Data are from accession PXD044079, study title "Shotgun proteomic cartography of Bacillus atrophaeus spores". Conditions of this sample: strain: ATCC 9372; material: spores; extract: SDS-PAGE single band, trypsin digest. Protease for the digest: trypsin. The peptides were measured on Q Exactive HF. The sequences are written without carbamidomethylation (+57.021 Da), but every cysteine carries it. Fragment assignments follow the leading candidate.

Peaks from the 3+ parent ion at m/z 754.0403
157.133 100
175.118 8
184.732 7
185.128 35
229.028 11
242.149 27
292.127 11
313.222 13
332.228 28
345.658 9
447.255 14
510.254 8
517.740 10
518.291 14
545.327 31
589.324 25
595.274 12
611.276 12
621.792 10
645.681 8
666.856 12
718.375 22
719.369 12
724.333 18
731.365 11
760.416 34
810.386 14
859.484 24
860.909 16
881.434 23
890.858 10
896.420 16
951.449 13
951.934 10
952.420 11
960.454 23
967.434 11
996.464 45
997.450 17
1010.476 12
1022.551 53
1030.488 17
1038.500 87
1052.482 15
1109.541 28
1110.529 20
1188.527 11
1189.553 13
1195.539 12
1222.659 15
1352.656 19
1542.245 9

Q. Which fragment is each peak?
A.
- 332.228: y3 +GKK
- 447.255: y4 +D
- 518.291: y5 +A
- 589.324: y6 +A
- 718.375: y7 +E
- 881.434: y8 +Y
- 996.464: y9 +D
- 1109.541: y10 +L
- 1352.656: y13 +GSV
- 960.454: y18++
- 1038.500: y20++ +GV
- 185.128: b2 +AI
- 242.149: b3 +G
- 1052.482: b11
- 951.449: y18-H2O++
- 951.934: y18-NH3++
- 517.740: b11-H2O++
- 157.133: a2

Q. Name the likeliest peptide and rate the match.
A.
1. AIGVEATHEGSVLDYEAADGKK, secure, 99%

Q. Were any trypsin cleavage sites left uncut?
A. The sequence shows 1: after K21.

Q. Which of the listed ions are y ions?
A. y3, y4, y5, y6, y7, y8, y9, y10, y13, y18 and y20.